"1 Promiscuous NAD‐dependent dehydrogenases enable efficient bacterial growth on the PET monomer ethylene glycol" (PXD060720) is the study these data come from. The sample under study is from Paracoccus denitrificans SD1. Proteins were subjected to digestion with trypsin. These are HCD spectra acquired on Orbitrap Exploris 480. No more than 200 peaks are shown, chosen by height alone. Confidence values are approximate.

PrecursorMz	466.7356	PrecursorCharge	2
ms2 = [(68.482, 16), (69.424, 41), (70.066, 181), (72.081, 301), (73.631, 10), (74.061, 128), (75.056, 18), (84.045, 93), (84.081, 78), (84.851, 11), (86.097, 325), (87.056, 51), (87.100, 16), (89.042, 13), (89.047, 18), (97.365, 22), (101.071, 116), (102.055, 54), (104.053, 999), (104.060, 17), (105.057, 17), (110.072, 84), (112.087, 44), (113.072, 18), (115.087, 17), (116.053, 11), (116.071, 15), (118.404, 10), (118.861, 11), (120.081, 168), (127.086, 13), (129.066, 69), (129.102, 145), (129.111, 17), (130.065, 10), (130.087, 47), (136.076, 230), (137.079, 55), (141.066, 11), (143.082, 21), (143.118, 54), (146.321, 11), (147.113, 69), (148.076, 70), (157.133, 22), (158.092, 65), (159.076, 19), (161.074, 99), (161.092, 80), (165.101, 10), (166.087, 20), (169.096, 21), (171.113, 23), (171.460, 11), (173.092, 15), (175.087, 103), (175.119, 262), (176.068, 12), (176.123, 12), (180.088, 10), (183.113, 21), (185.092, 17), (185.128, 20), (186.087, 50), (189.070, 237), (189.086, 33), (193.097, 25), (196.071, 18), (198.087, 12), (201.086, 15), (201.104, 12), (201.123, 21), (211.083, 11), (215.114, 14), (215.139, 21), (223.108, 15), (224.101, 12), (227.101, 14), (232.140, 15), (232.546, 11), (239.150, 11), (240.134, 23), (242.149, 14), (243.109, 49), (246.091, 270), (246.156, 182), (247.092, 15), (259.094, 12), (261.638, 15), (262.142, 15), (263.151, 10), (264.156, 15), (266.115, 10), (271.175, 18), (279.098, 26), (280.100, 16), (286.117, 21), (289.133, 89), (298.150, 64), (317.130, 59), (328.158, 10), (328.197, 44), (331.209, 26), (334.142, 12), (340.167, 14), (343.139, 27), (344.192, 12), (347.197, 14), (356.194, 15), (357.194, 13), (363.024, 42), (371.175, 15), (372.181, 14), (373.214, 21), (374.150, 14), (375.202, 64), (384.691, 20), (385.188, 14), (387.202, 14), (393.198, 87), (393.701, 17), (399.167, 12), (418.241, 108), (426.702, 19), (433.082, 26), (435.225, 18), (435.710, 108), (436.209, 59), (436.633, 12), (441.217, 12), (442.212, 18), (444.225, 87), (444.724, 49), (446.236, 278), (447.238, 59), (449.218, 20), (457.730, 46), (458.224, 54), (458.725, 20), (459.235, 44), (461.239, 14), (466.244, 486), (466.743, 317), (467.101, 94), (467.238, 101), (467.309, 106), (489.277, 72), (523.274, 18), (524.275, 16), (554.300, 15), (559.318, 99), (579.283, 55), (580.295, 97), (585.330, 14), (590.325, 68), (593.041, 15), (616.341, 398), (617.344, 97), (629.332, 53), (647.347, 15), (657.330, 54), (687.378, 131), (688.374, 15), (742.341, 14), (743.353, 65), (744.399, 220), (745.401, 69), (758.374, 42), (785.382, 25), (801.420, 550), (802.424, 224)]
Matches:
1. MGGAGIAEAR: 0.99
Formula: C37H65N13O13S; Precursor error: +2.2 ppm; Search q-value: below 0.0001; Species: Paracoccus denitrificans; Order not fixed by the main ion series: none
Identified fragments: E-H2O immonium = 84.045 | L/I immonium = 86.097 | L/I immonium isotope = 87.100 | int(GA-CO) = 101.071 | E immonium = 102.055 | M immonium = 104.053 | M immonium isotope = 105.057 | R-NH3 immonium = 112.087 | int(GA) = 129.066 | int(GI-CO) = 143.118 | int(IA-CO) = 157.133 | y1-NH3 = 158.092 | a2 = 161.074 | int(GI) = 171.113 | int(AE-CO) = 173.092 | y1 = 175.119 | y1 isotope = 176.123 | int(IA) = 185.128 | int(GGA) = 186.087 | b2 = 189.070 | int(AE) = 201.086 | int(AGI) = 242.149 | int(GGAG) = 243.109 | b3 = 246.091 | y2 = 246.156 | b3 isotope = 247.092 | a4 = 289.133 | b4 = 317.130 | y7^2+ = 344.192 | b5 = 374.150 | y3 = 375.202 | y4 = 446.236 | y4 isotope = 447.238 | parent-H2O^2+ = 457.730 | parent-NH3^2+ = 458.224 | parent-NH3^2+ isotope = 458.725 | y5 = 559.318 | y6 = 616.341 | y6 isotope = 617.344 | y7 = 687.378 | y8 = 744.399 | y8 isotope = 745.401 | y9 = 801.420 | y9 isotope = 802.424